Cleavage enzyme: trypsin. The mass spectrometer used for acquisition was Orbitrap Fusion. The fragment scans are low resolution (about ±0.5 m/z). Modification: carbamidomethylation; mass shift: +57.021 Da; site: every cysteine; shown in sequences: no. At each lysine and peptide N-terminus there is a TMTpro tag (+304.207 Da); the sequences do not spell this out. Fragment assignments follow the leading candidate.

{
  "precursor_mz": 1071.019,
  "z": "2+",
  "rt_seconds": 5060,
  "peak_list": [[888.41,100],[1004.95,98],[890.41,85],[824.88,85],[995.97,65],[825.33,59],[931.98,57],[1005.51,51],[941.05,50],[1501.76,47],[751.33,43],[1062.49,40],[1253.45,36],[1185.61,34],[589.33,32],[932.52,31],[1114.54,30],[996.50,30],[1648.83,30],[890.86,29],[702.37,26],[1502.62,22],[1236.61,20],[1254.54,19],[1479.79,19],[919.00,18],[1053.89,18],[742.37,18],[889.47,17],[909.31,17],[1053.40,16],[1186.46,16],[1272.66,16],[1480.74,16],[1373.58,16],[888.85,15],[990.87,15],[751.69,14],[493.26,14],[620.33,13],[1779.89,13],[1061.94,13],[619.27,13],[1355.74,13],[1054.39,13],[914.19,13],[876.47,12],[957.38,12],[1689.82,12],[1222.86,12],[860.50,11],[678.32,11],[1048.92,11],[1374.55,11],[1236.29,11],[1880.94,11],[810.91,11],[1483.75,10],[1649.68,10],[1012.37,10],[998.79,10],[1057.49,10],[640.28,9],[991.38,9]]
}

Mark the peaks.
493.26	y4
640.28	y5
1253.45	y11
1689.82	y15
589.33	b2
702.37	b3
888.41	b5
1114.54	b7
1185.61	b8
1272.66	b9
1373.58	b10
1501.76	b11
1648.83	b12
824.88	b12²⁺
1779.89	b13
890.41	b13²⁺
1880.94	b14
941.05	b14²⁺
1004.95	b15²⁺
1355.74	b10-H2O
1483.75	b11-H2O
860.50	a5
742.37	b4-NH3 or b11-H2O²⁺
751.33	b11²⁺ or y6-NH3
1061.94	parent-H2O²⁺
1186.46	b8 isotope
1254.54	y11 isotope
1374.55	b10 isotope
1502.62	b11 isotope
1649.68	b12 isotope

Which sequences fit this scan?
FHLGEPEASTQFMTQN
How sure: very high, 99%

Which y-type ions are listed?
y4, y5, y11 and y15.

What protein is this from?
Phosphatidylethanolamine binding protein 4 (PEBP4, F6S0N0), residues 184 to 199.

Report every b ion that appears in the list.
b2, b3, b5, b7, b8, b9, b10, b11, b12, b13, b14 and b15.

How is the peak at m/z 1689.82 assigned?
mz=1689.82; ion=y15; description=the last 15 residues (HLGEPEASTQFMTQN), charge 1+